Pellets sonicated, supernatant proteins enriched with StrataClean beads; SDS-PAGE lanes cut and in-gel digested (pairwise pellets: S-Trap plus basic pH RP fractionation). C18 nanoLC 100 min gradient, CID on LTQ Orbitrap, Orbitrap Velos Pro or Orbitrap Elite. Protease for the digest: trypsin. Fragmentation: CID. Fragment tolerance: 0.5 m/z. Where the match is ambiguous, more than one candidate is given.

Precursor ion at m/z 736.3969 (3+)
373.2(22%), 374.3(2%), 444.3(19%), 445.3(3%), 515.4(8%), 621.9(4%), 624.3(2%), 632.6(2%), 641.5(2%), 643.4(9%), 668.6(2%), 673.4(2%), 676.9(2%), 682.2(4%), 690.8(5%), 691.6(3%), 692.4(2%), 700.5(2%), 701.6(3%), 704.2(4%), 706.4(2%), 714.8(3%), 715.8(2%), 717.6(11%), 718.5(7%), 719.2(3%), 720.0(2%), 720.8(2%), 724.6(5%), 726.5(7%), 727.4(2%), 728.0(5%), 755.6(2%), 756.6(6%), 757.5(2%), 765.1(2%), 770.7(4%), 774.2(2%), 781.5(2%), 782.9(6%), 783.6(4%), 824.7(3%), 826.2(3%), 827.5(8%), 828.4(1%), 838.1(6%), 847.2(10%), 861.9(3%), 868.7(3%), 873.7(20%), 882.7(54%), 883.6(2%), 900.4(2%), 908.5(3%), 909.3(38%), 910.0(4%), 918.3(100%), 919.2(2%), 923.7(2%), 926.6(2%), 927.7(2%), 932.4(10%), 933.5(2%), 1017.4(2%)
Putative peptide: RADGTPLIVNDEVAIQAAPTR (firm, 99%)
PTMs: none
Monoisotopic mass: 2206.1706 Da
Error: -0.8 ppm
Bonds covered: 8 of 20
Protein match: Listeria/Bacterioides repeat-containing protein (SAMN02745229_03511, A0A1M6DFM6)
Organism: Butyrivibrio fibrisolvens
Interpreted peaks: {"373.2": "y3", "444.3": "y4", "515.4": "y5", "643.4": "y6", "756.6": "y7", "827.5": "y8", "926.6": "y9", "923.7": "b9", "690.8": "b13²⁺", "726.5": "b14²⁺", "847.2": "b16²⁺", "882.7": "b17²⁺", "918.3": "b18²⁺", "717.6": "b14-H2O²⁺", "873.7": "b17-H2O²⁺", "909.3": "b18-H2O²⁺", "374.3": "y3 iso1", "445.3": "y4 iso1", "757.5": "y7 iso1", "828.4": "y8 iso1", "927.7": "y9 iso1"}